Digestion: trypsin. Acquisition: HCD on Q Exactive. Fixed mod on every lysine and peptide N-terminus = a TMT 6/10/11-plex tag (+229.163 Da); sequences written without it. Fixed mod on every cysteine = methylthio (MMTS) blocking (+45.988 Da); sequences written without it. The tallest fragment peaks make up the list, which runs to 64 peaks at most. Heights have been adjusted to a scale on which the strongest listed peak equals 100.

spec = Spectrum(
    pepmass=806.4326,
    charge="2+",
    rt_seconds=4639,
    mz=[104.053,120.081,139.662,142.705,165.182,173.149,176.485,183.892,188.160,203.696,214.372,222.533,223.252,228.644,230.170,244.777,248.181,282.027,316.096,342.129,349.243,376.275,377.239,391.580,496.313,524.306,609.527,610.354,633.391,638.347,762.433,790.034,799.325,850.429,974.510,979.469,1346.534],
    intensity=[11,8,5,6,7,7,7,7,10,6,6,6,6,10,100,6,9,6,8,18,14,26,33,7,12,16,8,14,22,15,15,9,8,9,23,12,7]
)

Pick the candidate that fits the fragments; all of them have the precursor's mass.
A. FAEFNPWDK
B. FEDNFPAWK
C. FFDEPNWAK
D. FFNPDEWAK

Answer: D (FFNPDEWAK). The counts of b and y ions that match are 2 for A, 4 for B, 5 for C and 9 for D.

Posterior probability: 0.99
Fragment matches:
m/z 376.275: y1
m/z 633.391: y3
m/z 762.433: y4
m/z 974.510: y6
m/z 377.239: b1
m/z 524.306: b2
m/z 638.347: b3
m/z 850.429: b5
m/z 979.469: b6
m/z 349.243: a1
m/z 496.313: a2
m/z 610.354: a3
m/z 342.129: internal PDE
m/z 120.081: F immonium
m/z 230.170: tag ion